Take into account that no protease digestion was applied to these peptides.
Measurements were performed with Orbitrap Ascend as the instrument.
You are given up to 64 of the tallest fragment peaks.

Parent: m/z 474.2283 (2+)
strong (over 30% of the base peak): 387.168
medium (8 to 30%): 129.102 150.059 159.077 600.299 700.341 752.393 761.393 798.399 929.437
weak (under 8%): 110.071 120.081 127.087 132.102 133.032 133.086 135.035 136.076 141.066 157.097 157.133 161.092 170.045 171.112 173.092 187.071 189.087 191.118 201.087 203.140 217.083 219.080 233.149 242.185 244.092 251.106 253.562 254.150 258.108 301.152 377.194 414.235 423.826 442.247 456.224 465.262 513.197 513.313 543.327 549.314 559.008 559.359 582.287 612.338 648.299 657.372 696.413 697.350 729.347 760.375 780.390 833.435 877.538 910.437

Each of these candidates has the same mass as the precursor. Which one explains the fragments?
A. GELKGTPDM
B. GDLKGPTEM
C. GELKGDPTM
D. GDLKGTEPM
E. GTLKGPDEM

It's C: GELKGDPTM.

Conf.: 0.99
Matched peaks:
* 150.059 = y1
* 159.077 = a2
* 187.071 = b2
* 251.106 = y2
* 301.152 = int KGD
* 414.235 = int LKGD
* 582.287 = b6-H2O
* 600.299 = b6
* 648.299 = y6
* 697.350 = b7
* 761.393 = y7
* 780.390 = b8-H2O
* 798.399 = b8